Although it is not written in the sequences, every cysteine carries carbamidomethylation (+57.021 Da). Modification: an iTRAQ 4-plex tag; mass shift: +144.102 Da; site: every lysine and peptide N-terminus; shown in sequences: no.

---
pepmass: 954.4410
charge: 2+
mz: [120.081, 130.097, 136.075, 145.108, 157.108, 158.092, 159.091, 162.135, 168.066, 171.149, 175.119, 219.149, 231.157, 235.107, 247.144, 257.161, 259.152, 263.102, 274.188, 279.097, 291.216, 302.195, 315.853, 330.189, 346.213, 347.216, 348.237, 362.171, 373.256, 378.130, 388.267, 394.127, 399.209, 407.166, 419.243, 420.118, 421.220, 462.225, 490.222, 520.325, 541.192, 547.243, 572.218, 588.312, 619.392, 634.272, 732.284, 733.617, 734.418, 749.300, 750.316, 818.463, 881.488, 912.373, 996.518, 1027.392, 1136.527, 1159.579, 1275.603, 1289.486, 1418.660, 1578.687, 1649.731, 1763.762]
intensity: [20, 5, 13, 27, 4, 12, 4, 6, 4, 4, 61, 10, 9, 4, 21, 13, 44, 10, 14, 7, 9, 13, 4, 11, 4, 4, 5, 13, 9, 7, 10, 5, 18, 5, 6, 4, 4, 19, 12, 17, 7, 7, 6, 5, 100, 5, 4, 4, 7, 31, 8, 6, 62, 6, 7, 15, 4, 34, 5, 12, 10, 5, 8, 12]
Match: NACGSDYDFDVFVVR
Estimated confidence: 99%
Calculated mass: 1906.8641 Da; Precursor mass error: +1.7 ppm; Backbone bonds with an ion: 14 of 14; Protein match: NADH dehydrogenase [ubiquinone] flavoprotein 1, mitochondrial (Ndufv1, Q91YT0); Protein's organism: Mus musculus
What each peak is: 175.119 y1+ | 274.188 y2+ | 373.256 y3+ | 520.325 y4+ | 619.392 y5+ | 734.418 y6+ | 881.488 y7+ | 996.518 y8+ | 1159.579 y9+ | 1418.660 y12+ | 1578.687 y13+ | 1649.731 y14+ | 259.152 b1+ | 330.189 b2+ | 490.222 b3+ | 547.243 b4+ | 634.272 b5+ | 749.300 b6+ | 912.373 b7+ | 1027.392 b8+ | 1289.486 b10+ | 157.108 y1-H2O+ | 158.092 y1-NH3+ | 257.161 y2-NH3+ | 231.157 a1+ | 302.195 a2+ | 462.225 a3+ | 219.149 internal VF-CO | 235.107 internal DF-CO | 247.144 internal VF | 263.102 internal DF | 279.097 internal DY | 346.213 internal VFV | 362.171 internal FDV | 378.130 internal DFD | 394.127 internal DYD | 420.118 internal CGSD | 541.192 internal DYDF | 120.081 imm F | 136.075 imm Y | 145.108 tag ion

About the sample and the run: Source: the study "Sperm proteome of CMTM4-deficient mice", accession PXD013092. The sample was obtained from Mus musculus. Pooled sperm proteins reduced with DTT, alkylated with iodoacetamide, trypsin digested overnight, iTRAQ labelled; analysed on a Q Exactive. The peptides result from digestion with trypsin. Data were collected on Q Exactive.